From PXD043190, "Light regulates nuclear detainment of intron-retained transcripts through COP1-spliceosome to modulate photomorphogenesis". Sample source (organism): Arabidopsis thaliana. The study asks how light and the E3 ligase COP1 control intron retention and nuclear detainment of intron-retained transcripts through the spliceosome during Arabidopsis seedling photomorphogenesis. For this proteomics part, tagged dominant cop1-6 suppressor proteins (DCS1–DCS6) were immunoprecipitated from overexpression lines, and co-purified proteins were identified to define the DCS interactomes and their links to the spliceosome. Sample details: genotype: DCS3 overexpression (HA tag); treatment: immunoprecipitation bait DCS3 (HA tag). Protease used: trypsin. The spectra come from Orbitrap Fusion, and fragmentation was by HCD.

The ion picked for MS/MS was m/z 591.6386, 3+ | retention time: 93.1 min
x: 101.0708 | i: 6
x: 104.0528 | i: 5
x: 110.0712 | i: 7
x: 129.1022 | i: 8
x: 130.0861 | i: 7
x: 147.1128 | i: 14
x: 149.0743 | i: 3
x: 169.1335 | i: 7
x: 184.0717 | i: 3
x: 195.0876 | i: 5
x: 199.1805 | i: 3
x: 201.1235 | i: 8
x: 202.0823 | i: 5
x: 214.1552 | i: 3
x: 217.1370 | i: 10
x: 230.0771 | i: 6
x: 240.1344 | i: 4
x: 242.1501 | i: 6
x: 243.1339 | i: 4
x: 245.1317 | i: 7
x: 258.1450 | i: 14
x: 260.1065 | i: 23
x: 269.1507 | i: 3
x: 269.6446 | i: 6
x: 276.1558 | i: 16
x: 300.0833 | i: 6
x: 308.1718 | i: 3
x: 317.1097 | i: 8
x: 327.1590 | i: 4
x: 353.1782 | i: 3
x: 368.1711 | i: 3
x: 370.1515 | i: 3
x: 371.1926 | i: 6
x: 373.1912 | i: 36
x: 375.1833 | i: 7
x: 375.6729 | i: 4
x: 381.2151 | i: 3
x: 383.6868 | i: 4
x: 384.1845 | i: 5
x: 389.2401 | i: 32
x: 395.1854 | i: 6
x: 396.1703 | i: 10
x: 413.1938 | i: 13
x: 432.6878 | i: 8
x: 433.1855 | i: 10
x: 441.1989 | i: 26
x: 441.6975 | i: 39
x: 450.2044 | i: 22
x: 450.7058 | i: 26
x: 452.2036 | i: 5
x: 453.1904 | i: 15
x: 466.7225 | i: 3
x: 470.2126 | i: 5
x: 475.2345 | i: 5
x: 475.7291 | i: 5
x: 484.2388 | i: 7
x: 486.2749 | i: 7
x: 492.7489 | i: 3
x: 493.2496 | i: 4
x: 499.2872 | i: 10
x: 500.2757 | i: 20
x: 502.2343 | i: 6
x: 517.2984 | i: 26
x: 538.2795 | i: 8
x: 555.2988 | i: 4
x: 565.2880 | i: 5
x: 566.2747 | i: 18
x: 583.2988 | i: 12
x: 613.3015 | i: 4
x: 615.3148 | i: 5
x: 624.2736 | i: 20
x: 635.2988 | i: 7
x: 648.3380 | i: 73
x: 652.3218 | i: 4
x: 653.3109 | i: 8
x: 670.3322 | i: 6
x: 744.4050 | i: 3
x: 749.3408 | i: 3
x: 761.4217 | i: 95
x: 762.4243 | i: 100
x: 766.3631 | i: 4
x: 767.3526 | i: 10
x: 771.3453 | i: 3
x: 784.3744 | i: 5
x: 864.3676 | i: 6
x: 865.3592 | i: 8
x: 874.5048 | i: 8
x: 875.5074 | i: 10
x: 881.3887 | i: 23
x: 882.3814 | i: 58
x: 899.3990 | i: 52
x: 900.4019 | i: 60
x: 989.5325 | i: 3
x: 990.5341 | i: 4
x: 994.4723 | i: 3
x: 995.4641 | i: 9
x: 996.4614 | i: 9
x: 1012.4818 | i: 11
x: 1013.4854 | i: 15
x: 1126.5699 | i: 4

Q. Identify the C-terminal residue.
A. Lysine, written K.

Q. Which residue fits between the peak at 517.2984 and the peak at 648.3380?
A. The match is methionine (M): gap 131.0396, residue mass 131.0405.

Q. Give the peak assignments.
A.
| m/z | ion |
|---|---|
| 147.11 | y1 +K |
| 276.16 | y2 +E |
| 389.24 | y3 +L |
| 517.30 | y4 +Q |
| 648.34 | y5 +M |
| 761.42 | y6 +L |
| 381.22 | y6²⁺ |
| 874.50 | y7 +I |
| 989.53 | y8 +D |
| 413.19 | b3 +QFH |
| 470.21 | b4 +G |
| 583.30 | b5 +L |
| 670.33 | b6 +S |
| 784.37 | b7 +N |
| 899.40 | b8 +D |
| 450.20 | b8²⁺ |
| 1012.48 | b9 +I |
| 129.10 | y1-H2O |
| 130.09 | y1-NH3 |
| 258.15 | y2-H2O |
| 499.29 | y4-H2O |
| 500.28 | y4-NH3 |
| 395.19 | b3-H2O |
| 396.17 | b3-NH3 |
| 452.20 | b4-H2O |
| 453.19 | b4-NH3 |
| 565.29 | b5-H2O |
| 566.27 | b5-NH3 |
| 652.32 | b6-H2O |
| 653.31 | b6-NH3 |
| 327.16 | b6-NH3²⁺ |
| 766.36 | b7-H2O |
| 767.35 | b7-NH3 |
| 383.69 | b7-H2O²⁺ |
| 881.39 | b8-H2O |
| 882.38 | b8-NH3 |
| 441.20 | b8-H2O²⁺ |
| 994.47 | b9-H2O |
| 995.46 | b9-NH3 |
| 101.07 | a1 |
| 184.07 | internal SN-H2O |
| 195.09 | internal HG |
| 201.12 | internal LS |
| 202.08 | internal SN |
| 214.16 | internal QL-CO |
| 217.14 | internal LM-CO |
| 230.08 | internal ND |
| 242.15 | internal QL |
| 243.13 | internal LE |
| 245.13 | internal LM |
| 260.11 | internal MQ |
| 308.17 | internal HGL |
| 317.11 | internal SND |
| 371.19 | internal QLE |
| 373.19 | internal LMQ |
| 486.27 | internal ILMQ |
| 502.23 | internal MQLE |
| 104.05 | imm(M) |
| 110.07 | imm(H) |
| 900.40 | b8+i |
| 996.46 | b9-NH3+i |

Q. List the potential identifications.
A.
1. QFHGLSNDILMQLEK (secure)

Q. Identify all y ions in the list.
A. y1, y2, y3, y4, y5, y6, y7 and y8.

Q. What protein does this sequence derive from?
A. DExH-box ATP-dependent RNA helicase DExH12 (BRR2A, Q9SYP1), residues 1155 to 1169 (other genes whose proteins hold it: 3).

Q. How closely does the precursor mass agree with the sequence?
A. A theoretical m/z of 591.6382 puts the error at +0.7 ppm.

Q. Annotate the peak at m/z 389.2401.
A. m/z 389.2401 is y3: the last 3 residues (LEK), charge 1+.